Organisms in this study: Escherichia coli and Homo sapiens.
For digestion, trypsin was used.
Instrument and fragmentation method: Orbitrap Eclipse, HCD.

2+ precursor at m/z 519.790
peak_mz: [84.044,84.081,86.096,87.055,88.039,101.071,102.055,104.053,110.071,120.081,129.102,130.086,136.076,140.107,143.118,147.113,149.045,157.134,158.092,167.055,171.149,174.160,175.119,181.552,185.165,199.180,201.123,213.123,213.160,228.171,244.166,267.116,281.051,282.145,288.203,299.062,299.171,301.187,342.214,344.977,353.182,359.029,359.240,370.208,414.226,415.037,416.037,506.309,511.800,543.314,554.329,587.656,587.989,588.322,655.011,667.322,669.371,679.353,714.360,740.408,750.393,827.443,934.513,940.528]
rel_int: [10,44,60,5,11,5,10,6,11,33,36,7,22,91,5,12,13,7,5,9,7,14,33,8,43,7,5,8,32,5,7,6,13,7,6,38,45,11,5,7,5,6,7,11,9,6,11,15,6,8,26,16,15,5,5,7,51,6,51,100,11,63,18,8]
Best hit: NK[Propionyl]AYFK[Propionyl]R (probable, 90%)
Modifications: propionylation on K2 and propionylation on K6
Chemical formula: C49H75N13O12
Calculated monoisotopic mass: 1037.5658 Da
Share of listed intensity explained: 29%
Source protein: Large ribosomal subunit protein uL18 (RPL5, P46777)
Species: Homo sapiens
Residues the ladder does not order: N1-K2
Peak annotations: 87.06 [a1], 120.08 [imm. F], 136.08 [imm. Y], 158.09 [y1-NH3], 175.12 [y1], 282.15 [b2-NH3], 299.17 [b2], 342.21 [a3], 353.18 [b3-NH3], 359.24 [y2], 370.21 [b3], 506.31 [y3], 669.37 [y4], 740.41 [y5]